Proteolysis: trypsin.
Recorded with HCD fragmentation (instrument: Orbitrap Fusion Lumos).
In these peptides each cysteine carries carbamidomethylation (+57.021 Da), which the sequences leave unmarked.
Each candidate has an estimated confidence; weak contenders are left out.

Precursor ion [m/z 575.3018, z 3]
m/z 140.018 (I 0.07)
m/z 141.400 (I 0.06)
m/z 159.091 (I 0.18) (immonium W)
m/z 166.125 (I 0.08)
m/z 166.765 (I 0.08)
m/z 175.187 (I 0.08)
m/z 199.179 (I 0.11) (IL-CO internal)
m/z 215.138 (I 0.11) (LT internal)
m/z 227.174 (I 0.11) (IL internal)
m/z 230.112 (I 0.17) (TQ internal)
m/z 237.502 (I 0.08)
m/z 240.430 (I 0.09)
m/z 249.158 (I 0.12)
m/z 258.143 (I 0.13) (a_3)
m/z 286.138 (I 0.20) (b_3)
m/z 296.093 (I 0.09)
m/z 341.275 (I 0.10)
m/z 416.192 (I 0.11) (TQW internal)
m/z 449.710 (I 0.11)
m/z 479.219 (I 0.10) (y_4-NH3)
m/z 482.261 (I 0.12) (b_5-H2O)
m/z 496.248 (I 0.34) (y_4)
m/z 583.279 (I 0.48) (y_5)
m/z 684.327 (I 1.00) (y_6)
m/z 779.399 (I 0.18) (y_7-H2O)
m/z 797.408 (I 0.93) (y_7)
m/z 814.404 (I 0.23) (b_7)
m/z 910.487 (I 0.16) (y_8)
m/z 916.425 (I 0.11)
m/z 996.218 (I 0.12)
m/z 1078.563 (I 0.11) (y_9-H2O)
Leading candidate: DGILTQWLLTSYSAR, probability 90%
Calculated monoisotopic mass: 1722.8941 Da
Precursor mass error: -6.1 ppm
Intensity explained: 80%